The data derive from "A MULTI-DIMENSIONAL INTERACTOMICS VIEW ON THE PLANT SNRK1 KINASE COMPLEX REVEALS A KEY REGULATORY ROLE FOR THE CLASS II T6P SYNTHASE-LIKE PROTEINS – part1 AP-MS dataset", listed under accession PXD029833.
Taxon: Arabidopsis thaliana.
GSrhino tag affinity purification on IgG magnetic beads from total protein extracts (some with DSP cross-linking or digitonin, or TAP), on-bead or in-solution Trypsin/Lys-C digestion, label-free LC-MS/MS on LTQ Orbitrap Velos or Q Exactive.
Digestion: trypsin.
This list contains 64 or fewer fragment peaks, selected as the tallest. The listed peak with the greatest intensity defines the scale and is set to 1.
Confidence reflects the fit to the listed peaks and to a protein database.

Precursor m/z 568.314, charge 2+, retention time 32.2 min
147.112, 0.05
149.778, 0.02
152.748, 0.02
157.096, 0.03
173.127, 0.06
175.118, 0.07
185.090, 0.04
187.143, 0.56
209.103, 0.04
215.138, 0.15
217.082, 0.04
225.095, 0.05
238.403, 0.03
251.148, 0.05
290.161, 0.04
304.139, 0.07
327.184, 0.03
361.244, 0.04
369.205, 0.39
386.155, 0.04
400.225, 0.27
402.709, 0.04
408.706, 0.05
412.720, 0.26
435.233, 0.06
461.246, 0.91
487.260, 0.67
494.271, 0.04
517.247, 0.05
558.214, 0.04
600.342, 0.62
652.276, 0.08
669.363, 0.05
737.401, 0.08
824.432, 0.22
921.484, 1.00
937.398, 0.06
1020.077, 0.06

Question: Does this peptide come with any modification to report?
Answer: Negative.

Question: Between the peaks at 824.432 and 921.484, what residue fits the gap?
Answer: gap=97.052; residue=proline (P); residue mass=97.053

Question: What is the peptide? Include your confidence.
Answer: TLPSHLSPGAR (high, 99%)

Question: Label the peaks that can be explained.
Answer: 157.096 [PS-CO internal] | 175.118 [y1] | 185.090 [PS internal] | 187.143 [a2] | 215.138 [b2] | 225.095 [SH internal] | 251.148 [HL internal] | 369.205 [y7(2+)] | 400.225 [y4] | 412.720 [y8(2+)] | 435.233 [LPSH internal] | 461.246 [y9(2+)] | 487.260 [y5] | 600.342 [y6] | 737.401 [y7] | 824.432 [y8] | 921.484 [y9]

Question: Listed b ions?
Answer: b2.

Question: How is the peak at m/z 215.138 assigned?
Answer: The signal at m/z 215.138 is annotated b2: the first 2 residues (TL), charge 1+.

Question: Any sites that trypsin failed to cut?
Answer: Missed sites: 0.

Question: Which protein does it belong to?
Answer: SNF1-related protein kinase catalytic subunit alpha KIN10 (KIN10, Q38997), residues 235 to 245; number of other genes with the same peptide: 3.